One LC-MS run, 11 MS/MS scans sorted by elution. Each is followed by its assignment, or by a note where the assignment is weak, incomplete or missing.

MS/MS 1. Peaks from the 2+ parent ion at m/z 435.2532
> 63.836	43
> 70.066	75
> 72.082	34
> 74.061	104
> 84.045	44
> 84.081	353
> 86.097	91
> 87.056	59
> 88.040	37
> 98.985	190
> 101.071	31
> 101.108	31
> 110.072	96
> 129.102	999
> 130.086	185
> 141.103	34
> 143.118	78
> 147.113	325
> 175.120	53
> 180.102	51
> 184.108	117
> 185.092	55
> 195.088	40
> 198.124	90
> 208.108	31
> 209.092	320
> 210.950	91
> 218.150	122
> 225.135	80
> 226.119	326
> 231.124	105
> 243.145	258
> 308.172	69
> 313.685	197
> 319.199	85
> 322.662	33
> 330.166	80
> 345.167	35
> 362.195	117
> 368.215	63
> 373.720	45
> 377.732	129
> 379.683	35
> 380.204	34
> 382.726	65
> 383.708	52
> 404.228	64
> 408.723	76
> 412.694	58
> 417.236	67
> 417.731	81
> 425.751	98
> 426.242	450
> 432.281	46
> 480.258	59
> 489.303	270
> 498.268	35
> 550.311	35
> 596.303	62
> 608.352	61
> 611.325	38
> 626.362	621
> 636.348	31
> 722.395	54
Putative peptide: NKHGITAK isolated at M+1
Confidence: 0.90
Runners-up: none close
Modifications: none; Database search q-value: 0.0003; Order taken from the database: none
Explained peaks:
147.113 y1
218.150 y2
319.199 y3
432.281 y4
489.303 y5
626.362 y6
313.685 y6^2
377.732 y7^2
243.145 b2
380.204 b3
550.311 b5
722.395 b7
129.102 y1-H2O
130.086 y1-NH3
608.352 y6-H2O
225.135 b2-H2O
226.119 b2-NH3
362.195 b3-H2O
87.056 a1
425.751 prec-H2O^2
426.242 prec-NH3^2
195.088 int(HG)
308.172 int(HGI)
74.061 imm(T)
84.081 imm(K-NH3)
86.097 imm(L/I)
101.108 imm(K)
110.072 imm(H)

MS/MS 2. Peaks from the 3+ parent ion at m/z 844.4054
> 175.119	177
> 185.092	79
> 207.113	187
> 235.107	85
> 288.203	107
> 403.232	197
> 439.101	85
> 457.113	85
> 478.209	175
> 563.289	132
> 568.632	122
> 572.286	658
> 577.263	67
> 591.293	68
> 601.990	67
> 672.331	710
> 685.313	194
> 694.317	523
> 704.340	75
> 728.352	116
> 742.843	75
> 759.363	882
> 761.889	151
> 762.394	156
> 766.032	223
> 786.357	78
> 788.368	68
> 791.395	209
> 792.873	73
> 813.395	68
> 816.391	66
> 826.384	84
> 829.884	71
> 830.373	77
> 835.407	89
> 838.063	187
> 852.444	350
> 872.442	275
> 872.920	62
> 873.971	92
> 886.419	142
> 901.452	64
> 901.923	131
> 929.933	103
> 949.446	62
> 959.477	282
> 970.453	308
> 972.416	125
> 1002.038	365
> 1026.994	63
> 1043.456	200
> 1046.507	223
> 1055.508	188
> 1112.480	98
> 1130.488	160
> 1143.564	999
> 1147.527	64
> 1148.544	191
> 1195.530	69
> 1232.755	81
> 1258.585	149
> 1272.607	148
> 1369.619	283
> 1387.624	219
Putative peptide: AYWGLHDEASKEPSSISPGDVER isolated at M+1
Confidence: 0.99
Runners-up: none close
Modifications: none; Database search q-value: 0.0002; Order taken from the database: A1-Y2, D7-E8, P18-D20, V21-E22
Explained peaks:
175.119 y1
403.232 y3
672.331 y6
759.363 y7
872.442 y8
959.477 y9
1046.507 y10
1143.564 y11
572.286 y11^2
1272.607 y12
901.923 y17^2
970.453 y18^2
1026.994 y19^2
1055.508 y20^2
1148.544 y21^2
766.032 y21^3
235.107 b2
478.209 b4
591.293 b5
728.352 b6
972.416 b8
1043.456 b9
1130.488 b10
1258.585 b11
1387.624 b12
694.317 b12^2
742.843 b13^2
786.357 b14^2
886.419 b16^2
929.933 b17^2
835.407 y16-H2O^2
1112.480 b10-H2O
1369.619 b12-H2O
685.313 b12-H2O^2
207.113 a2
838.063 prec-H2O^3
185.092 int(PS)

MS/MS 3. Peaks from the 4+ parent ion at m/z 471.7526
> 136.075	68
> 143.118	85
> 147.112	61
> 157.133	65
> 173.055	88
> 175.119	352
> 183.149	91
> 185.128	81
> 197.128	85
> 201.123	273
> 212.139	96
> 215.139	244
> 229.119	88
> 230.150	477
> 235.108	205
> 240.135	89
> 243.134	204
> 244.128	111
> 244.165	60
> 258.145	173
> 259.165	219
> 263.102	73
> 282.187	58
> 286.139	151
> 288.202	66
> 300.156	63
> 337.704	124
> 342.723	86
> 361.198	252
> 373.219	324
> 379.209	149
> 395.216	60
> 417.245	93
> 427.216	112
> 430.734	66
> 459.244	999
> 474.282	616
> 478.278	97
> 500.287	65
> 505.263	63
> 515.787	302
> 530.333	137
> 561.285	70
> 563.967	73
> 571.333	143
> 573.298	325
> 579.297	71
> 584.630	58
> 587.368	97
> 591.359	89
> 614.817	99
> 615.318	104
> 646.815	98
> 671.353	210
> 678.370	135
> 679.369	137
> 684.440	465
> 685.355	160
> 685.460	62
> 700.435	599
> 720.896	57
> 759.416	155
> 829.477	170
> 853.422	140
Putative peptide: LQHVLM(ox)DLGDLDSVRR isolated at M+1
Confidence: 0.99
Runners-up: none close
Modifications: oxidation on M6; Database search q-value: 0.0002; Order taken from the database: L1-H3, L11-D12, S13-R15
Explained peaks:
175.119 y1
259.165 y4^2
373.219 y6^2
430.734 y7^2
459.244 y8^2
515.787 y9^2
573.298 y10^2
646.815 y11^2
379.209 b3
478.278 b4
591.359 b5
853.422 b7
427.216 b7^2
500.287 y4-NH3
615.318 y5-NH3
614.817 y11-CH4SO^2
361.198 b3-H2O
286.139 int(DLG)

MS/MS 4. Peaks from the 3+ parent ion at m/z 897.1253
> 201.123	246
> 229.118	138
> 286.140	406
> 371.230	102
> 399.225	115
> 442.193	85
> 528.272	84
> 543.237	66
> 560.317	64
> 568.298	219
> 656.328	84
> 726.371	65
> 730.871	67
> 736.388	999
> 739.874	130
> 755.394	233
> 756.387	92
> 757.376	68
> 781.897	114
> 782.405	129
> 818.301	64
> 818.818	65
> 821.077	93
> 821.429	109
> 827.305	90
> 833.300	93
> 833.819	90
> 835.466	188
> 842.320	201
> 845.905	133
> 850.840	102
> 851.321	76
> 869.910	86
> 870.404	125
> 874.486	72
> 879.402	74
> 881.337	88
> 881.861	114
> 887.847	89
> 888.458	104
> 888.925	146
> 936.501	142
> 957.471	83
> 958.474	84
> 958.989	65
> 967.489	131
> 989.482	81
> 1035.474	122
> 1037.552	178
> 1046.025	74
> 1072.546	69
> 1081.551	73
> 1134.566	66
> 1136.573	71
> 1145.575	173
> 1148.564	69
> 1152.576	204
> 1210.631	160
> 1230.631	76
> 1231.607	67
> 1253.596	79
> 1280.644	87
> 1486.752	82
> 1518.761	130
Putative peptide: VENGVVIKDGDPIYLSADREDEVR isolated at M+1
Confidence: 0.60
Runners-up: another sequence or form [0.40]
Explained peaks:
989.482 y8
781.897 y13^2
1046.025 y18^2
1230.631 y22^2
229.118 b2
1136.573 y20-NH3^2
936.501 b9-H2O
1134.566 b21-H2O^2
201.123 a2
782.405 y13^2 iso1

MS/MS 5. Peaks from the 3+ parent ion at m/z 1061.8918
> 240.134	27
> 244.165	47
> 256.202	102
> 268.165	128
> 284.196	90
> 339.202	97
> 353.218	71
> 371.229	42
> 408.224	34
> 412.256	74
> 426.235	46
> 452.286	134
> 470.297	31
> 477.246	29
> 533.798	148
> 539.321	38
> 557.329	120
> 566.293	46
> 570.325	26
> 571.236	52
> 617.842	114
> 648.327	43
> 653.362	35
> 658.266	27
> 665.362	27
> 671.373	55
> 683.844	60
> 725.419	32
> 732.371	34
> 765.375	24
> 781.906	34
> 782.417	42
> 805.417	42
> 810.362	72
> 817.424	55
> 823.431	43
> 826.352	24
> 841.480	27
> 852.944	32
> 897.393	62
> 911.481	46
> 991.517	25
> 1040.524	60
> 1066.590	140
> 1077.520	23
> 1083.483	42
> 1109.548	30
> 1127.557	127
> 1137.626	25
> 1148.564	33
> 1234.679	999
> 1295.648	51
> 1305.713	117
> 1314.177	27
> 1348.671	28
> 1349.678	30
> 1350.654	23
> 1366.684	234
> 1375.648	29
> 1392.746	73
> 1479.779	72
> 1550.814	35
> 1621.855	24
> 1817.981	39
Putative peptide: (cam)-ILSVSPAGEESPAAPVAASSAPAPQAVTSAPAPK
Confidence: 0.60
Runners-up: another sequence or form [0.40]
Explained peaks:
244.165 y2
412.256 y4
570.325 y6
671.373 y7
841.480 y9
1066.590 y11
533.798 y11^2
1137.626 y12
1234.679 y13
617.842 y13^2
1305.713 y14
653.362 y14^2
1392.746 y15
1479.779 y16
1550.814 y17
1621.855 y18
1817.981 y20
1314.177 y29^2
284.196 b2
371.229 b3
470.297 b4
557.329 b5
725.419 b7
911.481 b9
1040.524 b10
1127.557 b11
1295.648 b13
1366.684 b14
353.218 b3-H2O
452.286 b4-H2O
539.321 b5-H2O
1109.548 b11-H2O
1348.671 b14-H2O
256.202 a2
240.134 int(PAA)
268.165 int(APV)
339.202 int(AAPV)
426.235 int(PVAAS)
571.236 int(PAGEES)
1349.678 b14-H2O iso1

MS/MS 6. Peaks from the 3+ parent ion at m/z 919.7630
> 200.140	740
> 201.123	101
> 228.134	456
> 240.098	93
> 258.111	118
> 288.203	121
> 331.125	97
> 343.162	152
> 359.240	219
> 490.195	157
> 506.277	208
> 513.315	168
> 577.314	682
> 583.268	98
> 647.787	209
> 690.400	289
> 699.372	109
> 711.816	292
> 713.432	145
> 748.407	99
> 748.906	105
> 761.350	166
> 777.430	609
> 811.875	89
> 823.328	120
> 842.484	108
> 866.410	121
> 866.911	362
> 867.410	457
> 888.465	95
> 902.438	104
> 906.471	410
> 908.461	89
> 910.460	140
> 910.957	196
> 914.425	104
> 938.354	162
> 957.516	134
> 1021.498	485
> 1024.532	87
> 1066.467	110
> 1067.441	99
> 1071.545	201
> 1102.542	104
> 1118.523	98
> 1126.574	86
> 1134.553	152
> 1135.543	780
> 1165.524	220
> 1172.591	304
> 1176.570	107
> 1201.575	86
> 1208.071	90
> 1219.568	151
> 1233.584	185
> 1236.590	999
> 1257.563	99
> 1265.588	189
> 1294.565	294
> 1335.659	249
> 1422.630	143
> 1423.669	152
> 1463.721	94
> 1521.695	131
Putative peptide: NLDMSM(diox)VDKVEQVTNDESIAM(ox)ALR
Confidence: 0.65
Runners-up: NLDM(diox)SMVDKVEQVTNDESIAM(ox)ALR [0.25]
The fragments leave the site open.
Explained peaks, taking the likeliest candidate:
288.203 y2
359.240 y3
506.277 y4
577.314 y5
690.400 y6
777.430 y7
906.471 y8
1021.498 y9
1135.543 y10
1236.590 y11
1335.659 y12
1463.721 y13
910.460 y16^2
1208.071 y21^2
1265.588 y22^2
228.134 b2
343.162 b3
823.328 b7
938.354 b8
1165.524 b10
583.268 b10^2
1294.565 b11
647.787 b11^2
1422.630 b12
711.816 b12^2
1521.695 b13
761.350 b13^2
811.875 b14^2
513.315 y5-CH4SO
713.432 y7-CH4SO
888.465 y8-H2O
1071.545 y10-CH4SO
1118.523 y10-NH3
1172.591 y11-CH4SO
1219.568 y11-NH3
1233.584 y22-CH4SO^2
200.140 a2
201.123 int(VT)
240.098 int(EQ-H2O)
258.111 int(EQ)
331.125 int(TND)
910.957 y16^2 iso1

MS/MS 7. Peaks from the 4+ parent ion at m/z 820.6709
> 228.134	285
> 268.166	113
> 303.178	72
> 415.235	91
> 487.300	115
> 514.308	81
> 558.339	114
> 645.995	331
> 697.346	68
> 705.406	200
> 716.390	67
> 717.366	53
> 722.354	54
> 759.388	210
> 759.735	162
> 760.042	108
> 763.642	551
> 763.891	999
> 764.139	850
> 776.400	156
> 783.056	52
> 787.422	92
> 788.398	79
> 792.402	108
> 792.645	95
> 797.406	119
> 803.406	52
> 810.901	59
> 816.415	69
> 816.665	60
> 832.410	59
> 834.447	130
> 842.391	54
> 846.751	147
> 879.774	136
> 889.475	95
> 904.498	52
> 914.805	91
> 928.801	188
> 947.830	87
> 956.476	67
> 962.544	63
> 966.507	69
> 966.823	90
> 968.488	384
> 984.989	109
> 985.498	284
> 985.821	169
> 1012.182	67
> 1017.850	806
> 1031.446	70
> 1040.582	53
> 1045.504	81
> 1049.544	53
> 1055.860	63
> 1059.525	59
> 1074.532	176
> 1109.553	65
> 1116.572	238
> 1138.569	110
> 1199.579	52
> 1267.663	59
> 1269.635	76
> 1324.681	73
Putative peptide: INPGLFVFDKPDPNRQEFSDKEFAAIGAR isolated at M+1
Confidence: 0.95
Runners-up: none close
Modifications: none; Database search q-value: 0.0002; Order taken from the database: G4-L5, F8-D9, P11-D12, P13-D20, A25-I26, G27-R29
Explained peaks:
303.178 y3
487.300 y5
558.339 y6
705.406 y7
834.447 y8
962.544 y9
968.488 y17^2
645.995 y17^3
1074.532 y19^2
1138.569 y20^2
759.388 y20^3
1269.635 y22^2
846.751 y22^3
879.774 y23^3
928.801 y24^3
985.498 y26^3
1017.850 y27^3
763.642 y27^4
1055.860 y28^3
228.134 b2
268.166 int(PGL)
415.235 int(PGLF)
763.891 y27^4 iso1
764.139 y27^4 iso2

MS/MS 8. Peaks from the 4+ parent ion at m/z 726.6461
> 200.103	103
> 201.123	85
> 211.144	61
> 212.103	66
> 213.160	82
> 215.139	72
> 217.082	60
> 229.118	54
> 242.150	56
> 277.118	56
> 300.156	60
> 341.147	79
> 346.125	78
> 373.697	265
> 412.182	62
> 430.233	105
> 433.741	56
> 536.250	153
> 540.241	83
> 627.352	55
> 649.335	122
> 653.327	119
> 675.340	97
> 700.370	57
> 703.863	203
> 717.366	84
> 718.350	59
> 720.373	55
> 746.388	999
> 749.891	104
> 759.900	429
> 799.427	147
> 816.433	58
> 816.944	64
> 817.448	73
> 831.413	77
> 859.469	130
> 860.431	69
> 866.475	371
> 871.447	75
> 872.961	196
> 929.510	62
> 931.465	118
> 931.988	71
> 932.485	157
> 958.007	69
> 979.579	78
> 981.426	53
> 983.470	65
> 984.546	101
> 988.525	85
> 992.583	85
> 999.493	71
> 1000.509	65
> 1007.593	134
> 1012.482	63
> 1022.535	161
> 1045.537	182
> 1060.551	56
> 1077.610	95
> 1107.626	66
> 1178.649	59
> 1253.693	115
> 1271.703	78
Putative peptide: LVNKETGEIKEQEVFIGELPLMTER isolated at M+1
Confidence: 0.90
Runners-up: none close
Modifications: none; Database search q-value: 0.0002; Order taken from the database: L1-V2, N3-E8, K10-E13, M22-R25
Explained peaks:
536.250 y4
649.335 y5
746.388 y6
373.697 y6^2
859.469 y7
1045.537 y9
213.160 b2
871.447 b8
984.546 b9
749.891 b13^2
799.427 b14^2
872.961 b15^2
929.510 b16^2
958.007 b17^2
1022.535 b18^2
201.123 int(EV-CO)
211.144 int(LP)
229.118 int(EV)
300.156 int(GEI)

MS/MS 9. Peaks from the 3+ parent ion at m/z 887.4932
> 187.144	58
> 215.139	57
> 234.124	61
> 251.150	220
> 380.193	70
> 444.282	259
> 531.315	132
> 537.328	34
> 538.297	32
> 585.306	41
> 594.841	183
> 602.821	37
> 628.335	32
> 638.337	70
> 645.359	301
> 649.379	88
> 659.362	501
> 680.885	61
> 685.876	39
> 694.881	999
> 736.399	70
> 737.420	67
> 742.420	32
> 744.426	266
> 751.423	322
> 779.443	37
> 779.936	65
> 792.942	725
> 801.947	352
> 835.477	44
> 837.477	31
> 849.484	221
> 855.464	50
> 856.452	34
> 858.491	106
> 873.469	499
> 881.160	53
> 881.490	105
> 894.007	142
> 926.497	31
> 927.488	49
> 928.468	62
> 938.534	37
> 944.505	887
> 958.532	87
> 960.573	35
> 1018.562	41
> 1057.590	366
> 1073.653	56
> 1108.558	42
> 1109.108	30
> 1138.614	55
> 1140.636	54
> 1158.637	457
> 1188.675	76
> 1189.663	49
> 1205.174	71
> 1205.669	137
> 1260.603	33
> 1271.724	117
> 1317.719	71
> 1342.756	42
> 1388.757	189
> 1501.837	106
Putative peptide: IHELRPLTLDEALTLAEVNSPSLK isolated at M+1
Confidence: 0.99
Runners-up: none close
Modifications: none; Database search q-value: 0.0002; Order taken from the database: I1-H2, L4-R5, P6-T8, P21-K24
Explained peaks:
444.282 y4
531.315 y5
645.359 y6
744.426 y7
873.469 y8
944.505 y9
1057.590 y10
1158.637 y11
1271.724 y12
1342.756 y13
736.399 y14^2
1140.636 y21^2
1205.174 y22^2
251.150 b2
380.193 b3
649.379 b5
960.573 b8
1073.653 b9
537.328 b9^2
1188.675 b10
594.841 b10^2
1317.719 b11
659.362 b11^2
1388.757 b12
694.881 b12^2
1501.837 b13
751.423 b13^2
801.947 b14^2
858.491 b15^2
894.007 b16^2
958.532 b17^2
628.335 y6-NH3
855.464 y8-H2O
926.497 y9-H2O
927.488 y9-NH3
685.876 b12-H2O^2
742.420 b13-H2O^2
792.942 b14-H2O^2
849.484 b15-H2O^2
881.160 prec-H2O^3
881.490 prec-NH3^3
187.144 int(LT-CO)
215.139 int(LT)
1205.669 y22^2 iso1

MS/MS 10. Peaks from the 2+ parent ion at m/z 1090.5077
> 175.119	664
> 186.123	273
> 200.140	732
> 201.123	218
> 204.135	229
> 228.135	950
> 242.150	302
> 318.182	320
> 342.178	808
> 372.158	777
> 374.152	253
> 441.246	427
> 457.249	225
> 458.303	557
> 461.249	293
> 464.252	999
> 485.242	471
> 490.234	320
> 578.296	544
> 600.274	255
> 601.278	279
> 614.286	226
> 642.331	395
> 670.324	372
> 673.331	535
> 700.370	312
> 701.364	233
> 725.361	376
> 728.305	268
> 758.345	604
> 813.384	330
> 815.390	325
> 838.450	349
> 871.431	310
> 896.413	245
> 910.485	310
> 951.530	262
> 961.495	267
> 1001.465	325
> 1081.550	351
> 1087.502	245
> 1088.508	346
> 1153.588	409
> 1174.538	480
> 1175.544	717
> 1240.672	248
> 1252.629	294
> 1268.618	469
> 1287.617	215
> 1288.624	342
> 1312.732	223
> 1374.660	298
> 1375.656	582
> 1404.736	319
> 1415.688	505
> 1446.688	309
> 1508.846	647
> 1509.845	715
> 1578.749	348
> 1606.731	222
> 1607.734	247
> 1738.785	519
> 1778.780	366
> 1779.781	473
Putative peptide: NINVC(cam)YFDSDILFNPYGK isolated at M+1
Confidence: 0.90
Runners-up: none close
Modifications: carbamidomethylation on C5; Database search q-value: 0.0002; Order taken from the database: N1-I2, S9-D10, P15-Y16, G17-K18
Explained peaks:
204.135 y2
464.252 y4
578.296 y5
725.361 y6
838.450 y7
951.530 y8
1153.588 y10
1268.618 y11
1415.688 y12
1578.749 y13
1738.785 y14
228.135 b2
342.178 b3
441.246 b4
601.278 b5
186.123 y2-H2O
200.140 a2
374.152 int(NVC(cam))

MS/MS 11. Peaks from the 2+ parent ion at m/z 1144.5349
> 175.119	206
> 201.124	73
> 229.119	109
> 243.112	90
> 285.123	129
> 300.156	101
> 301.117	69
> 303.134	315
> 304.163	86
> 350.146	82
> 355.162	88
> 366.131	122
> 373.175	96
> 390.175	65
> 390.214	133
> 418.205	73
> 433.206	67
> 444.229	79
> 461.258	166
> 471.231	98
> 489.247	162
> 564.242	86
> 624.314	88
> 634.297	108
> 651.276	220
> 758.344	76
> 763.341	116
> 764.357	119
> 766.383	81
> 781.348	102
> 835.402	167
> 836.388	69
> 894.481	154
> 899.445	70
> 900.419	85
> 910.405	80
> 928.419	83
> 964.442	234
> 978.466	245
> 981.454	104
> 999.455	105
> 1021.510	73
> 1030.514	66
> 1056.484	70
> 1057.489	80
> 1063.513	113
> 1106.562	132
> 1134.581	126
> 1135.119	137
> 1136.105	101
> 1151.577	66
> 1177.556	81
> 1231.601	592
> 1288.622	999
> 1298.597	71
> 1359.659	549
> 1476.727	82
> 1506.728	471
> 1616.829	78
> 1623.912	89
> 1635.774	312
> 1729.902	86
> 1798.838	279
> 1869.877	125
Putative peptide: GGVGFAYEFAGPAVEALSMEER isolated at M+1
Confidence: 0.90
Runners-up: none close
Modifications: none; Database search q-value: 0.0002; Order taken from the database: G1-F5, P12-A13
Explained peaks:
175.119 y1
304.163 y2
433.206 y3
564.242 y4
651.276 y5
764.357 y6
835.402 y7
964.442 y8
1063.513 y9
1231.601 y11
1288.622 y12
1359.659 y13
1506.728 y14
1635.774 y15
1798.838 y16
1869.877 y17
418.205 b5
489.247 b6
781.348 b8
928.419 b9
999.455 b10
1056.484 b11
471.231 b6-H2O
634.297 b7-H2O
763.341 b8-H2O
910.405 b9-H2O
981.454 b10-H2O
390.214 a5
201.124 int(LS)
229.119 int(VE)
300.156 int(AVE)
1057.489 b11 iso1

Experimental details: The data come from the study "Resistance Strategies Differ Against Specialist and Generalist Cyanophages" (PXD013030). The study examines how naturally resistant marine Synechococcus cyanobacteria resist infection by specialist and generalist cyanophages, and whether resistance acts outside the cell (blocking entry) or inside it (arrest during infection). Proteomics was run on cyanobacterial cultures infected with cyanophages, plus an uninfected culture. Sample conditions: organism: Synechococcus; treatment: cyanophage infection. The proteins underwent trypsin digestion. Instrument = Q Exactive; fragmentation = HCD.